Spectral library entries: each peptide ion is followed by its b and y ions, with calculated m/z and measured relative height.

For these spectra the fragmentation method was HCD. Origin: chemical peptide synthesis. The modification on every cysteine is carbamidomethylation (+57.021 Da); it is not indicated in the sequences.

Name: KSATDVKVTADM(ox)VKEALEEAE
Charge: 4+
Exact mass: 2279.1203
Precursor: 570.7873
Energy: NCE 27
No.	peak_mz	height	assignment
1	148.060	100	y1
2	688.017	36	b19^3
3	219.098	25	y2
4	645.003	20	b18^3
5	711.696	16	b20^3
6	564.294	16	b16^3
7	602.314	15	b6
8	681.850	11	b13^2
9	601.989	10	b17^3
10	845.938	7	b16^2
11	902.480	7	b17^2
12	558.798	5	b11^2
13	503.246	4	b5
14	810.419	4	b15^2
15	632.316	4	b12^2
16	967.001	4	b18^2
17	540.615	3	b15^3
18	348.140	3	y3
19	501.285	2	b10^2
END

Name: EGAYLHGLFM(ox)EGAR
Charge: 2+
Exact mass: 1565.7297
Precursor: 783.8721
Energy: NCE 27
No.	peak_mz	height	assignment
1	896.429	100	y8
2	1033.488	86	y9
3	517.248	66	y9^2
4	671.315	49	b6
5	258.108	28	b3
6	573.790	27	y10^2
7	719.351	24	y13^2
8	655.322	24	y11^2
9	421.172	22	b4
10	726.324	20	y6
11	1146.572	19	y10
12	303.178	14	y3
13	841.420	13	b8
14	534.256	13	b5
15	839.408	13	y7
16	690.840	11	y12^2
17	728.336	11	b7
18	579.255	8	y5
19	175.119	7	y1
20	432.220	5	y4
21	988.489	5	b9
22	187.071	4	b2
23	1264.567	4	b11
24	1309.636	3	y11
25	1392.625	3	b13
26	1135.524	3	b10
END

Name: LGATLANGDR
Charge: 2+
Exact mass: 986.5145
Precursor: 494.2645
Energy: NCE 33
No.	peak_mz	height	assignment
1	532.247	100	y5
2	874.438	62	y9
3	645.331	60	y6
4	171.113	50	b2
5	746.379	47	y7
6	461.210	31	y4
7	817.416	23	y8
8	242.150	20	b3
9	175.119	19	y1
10	343.198	14	b4
11	347.167	8	y3
12	813.410	6	b9
13	323.169	3	y6^2
14	373.693	2	y7^2
15	290.146	1	y2
16	456.282	1	b5
17	409.212	1	y8^2
END

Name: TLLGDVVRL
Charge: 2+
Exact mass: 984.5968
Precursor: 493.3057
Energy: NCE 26
No.	peak_mz	height	assignment
1	771.472	100	y7
2	658.388	61	y6
3	215.139	50	b2
4	386.240	9	y7^2
5	601.367	8	y5
6	486.340	6	y4
7	328.223	5	b3
8	387.271	4	y3
9	288.203	2	y2
10	442.782	1	y8^2
11	884.556	1	y8
12	385.245	1	b4
13	500.271	1	b5
14	427.758	1	b8^2
15	599.340	1	b6
16	132.102	1	y1
17	698.408	1	b7
18	854.509	1	b8
END

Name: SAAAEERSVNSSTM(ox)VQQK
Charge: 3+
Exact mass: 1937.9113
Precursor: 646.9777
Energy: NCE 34
No.	peak_mz	height	assignment
1	159.076	100	b2
2	230.114	42	b3
3	890.928	38	y16^2
4	855.410	29	y15^2
5	819.891	17	y14^2
6	755.370	15	y13^2
7	275.171	13	y2
8	502.298	13	y4
9	802.369	13	b8
10	750.381	12	y6
11	715.337	12	b7
12	147.113	11	y1
13	837.413	11	y7
14	403.230	11	y3
15	649.334	10	y5
16	1038.488	9	y9
17	924.445	8	y8
18	301.151	8	b4
19	901.437	7	b9
20	1015.480	6	b10
21	926.447	4	y17^2
22	690.849	3	y12^2
23	508.244	3	b10^2
24	1102.512	2	b11
25	375.694	2	y6^2
26	551.760	2	b11^2
END

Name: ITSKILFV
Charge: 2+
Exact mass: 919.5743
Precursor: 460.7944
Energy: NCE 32
No.	peak_mz	height	assignment
1	543.350	100	b5
2	430.266	92	b4
3	265.155	60	y2
4	118.086	59	y1
5	215.139	54	b2
6	807.497	51	y7
7	706.450	51	y6
8	656.434	42	b6
9	803.503	16	b7
10	619.418	13	y5
11	378.239	6	y3
12	491.323	5	y4
END

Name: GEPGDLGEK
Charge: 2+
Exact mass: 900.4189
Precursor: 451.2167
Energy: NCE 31
No.	peak_mz	height	assignment
1	358.185	100	y7^2
2	715.362	54	y7
3	618.309	29	y6
4	187.071	14	b2
5	446.261	14	y4
6	333.177	7	y3
7	569.257	6	b6
8	561.288	6	y5
9	147.113	5	y1
10	276.155	1	y2
11	456.173	1	b5
END

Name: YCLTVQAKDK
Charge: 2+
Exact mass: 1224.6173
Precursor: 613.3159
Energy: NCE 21
No.	peak_mz	height	assignment
1	902.531	100	y8
2	324.101	71	b2
3	789.446	56	y7
4	531.784	26	y9^2
5	437.185	22	b3
6	589.330	17	y5
7	688.399	15	y6
8	262.140	13	y2
9	1079.519	13	b9
10	461.272	6	y4
11	836.397	5	b7
12	964.492	4	b8
13	147.113	4	y1
14	390.235	3	y3
END

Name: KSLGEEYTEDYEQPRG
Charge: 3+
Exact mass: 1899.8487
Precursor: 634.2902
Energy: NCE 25
No.	peak_mz	height	assignment
1	586.294	100	y5
2	864.385	96	y7
3	329.193	86	y3
4	457.252	75	y4
5	807.388	60	b7
6	749.358	50	y6
7	1152.505	45	b10
8	644.325	44	b6
9	375.182	27	y6^2
10	908.436	25	b8
11	576.756	25	b10^2
12	1037.479	21	b9
END